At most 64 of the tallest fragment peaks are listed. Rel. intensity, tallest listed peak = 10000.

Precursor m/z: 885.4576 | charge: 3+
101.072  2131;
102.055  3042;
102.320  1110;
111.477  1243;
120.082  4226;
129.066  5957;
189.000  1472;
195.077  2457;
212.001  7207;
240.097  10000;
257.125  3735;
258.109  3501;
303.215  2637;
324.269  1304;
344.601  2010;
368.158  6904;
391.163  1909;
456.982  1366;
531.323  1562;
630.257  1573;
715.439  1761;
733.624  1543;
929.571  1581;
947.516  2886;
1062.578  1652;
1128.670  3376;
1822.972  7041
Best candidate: EQQFDLAYQQFQAQLTALLDRK [high]
Backbone bonds with an ion: 8 of 21
Source protein: Exodeoxyribonuclease 7 large subunit (xseA, P54521)
Residues: 315-336
Residues whose order the peaks leave open: E1-Q2, Q3-L6, Y8-Q12, A13-Q14, L15-T16, A17-L18, L19-D20, R21-K22
Ion assignments: {"240.097": "b2-H2O", "1822.972": "y15", "368.158": "b3-H2O", "120.082": "imm. F", "257.125": "int(QQ)", "258.109": "b2", "1128.670": "y10", "102.055": "a1", "947.516": "y16^2+", "303.215": "y2", "101.072": "imm. Q", "391.163": "int(QFD)", "715.439": "y6", "929.571": "y8", "630.257": "b5-H2O", "531.323": "y4"}

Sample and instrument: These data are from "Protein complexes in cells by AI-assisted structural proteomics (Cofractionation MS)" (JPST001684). The sample under study is from Bacillus subtilis subsp. subtilis str. 168. B. subtilis 168 cells crosslinked in cell with DSSO or untreated, lysed, native size-exclusion co-fractionation, trypsin digestion, C18 cleanup; label-free LC-MS/MS on Q Exactive HF with Ultimate 3000, 90 min gradient; MaxQuant peak lists. Experimental condition: strain: 168. The enzyme used for digestion was trypsin.